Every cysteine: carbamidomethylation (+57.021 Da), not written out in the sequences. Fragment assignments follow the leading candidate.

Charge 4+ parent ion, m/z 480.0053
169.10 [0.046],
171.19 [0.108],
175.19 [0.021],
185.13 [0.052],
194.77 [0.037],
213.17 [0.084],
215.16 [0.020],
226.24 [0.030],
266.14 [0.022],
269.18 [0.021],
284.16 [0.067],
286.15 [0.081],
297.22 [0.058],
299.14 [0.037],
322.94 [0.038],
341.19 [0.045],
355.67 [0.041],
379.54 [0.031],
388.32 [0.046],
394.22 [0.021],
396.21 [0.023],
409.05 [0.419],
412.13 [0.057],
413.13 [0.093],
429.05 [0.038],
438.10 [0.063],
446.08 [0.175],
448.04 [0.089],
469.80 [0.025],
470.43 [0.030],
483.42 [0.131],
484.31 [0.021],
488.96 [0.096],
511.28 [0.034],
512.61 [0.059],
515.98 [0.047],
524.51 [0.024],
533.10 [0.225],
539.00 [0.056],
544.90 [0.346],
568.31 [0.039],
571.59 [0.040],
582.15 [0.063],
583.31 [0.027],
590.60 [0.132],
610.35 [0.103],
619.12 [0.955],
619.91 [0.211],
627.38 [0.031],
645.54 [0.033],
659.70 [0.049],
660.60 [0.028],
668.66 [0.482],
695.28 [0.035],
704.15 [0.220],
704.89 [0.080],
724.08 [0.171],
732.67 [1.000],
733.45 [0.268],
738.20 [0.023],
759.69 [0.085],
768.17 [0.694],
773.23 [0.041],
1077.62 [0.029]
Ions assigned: 175.19 y1, 388.32 y3, 448.04 y8++, 483.42 y9++, 533.10 y10++, 590.60 y11++, 619.12 y12++, 413.13 y12+++, 668.66 y13++, 446.08 y13+++, 704.15 y14++, 732.67 y15++, 488.96 y15+++, 768.17 y16++, 544.90 y17+++, 171.19 b2, 286.15 b3, 511.28 b6, 627.38 y6-NH3
First choice: AVDPAGAVGDVAHLAANGRR [99%]
Mods: none; Bonds covered: 13 of 19; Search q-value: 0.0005

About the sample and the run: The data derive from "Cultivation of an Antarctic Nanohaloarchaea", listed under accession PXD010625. Recorded for this sample: run type: fraction series; organism: Candidatus Nanohaloarchaeum antarcticus with Halorubrum lacusprofundi (enrichment co-culture); material: cells (whole cell protein extract); extract: SDS-PAGE gel slice, in-gel trypsin digest; fraction: gel slice below 52 kDa. Digestion enzyme: trypsin. Instrument | Orbitrap Fusion Lumos. Low-resolution MS/MS; allow 0.5 m/z on fragment masses.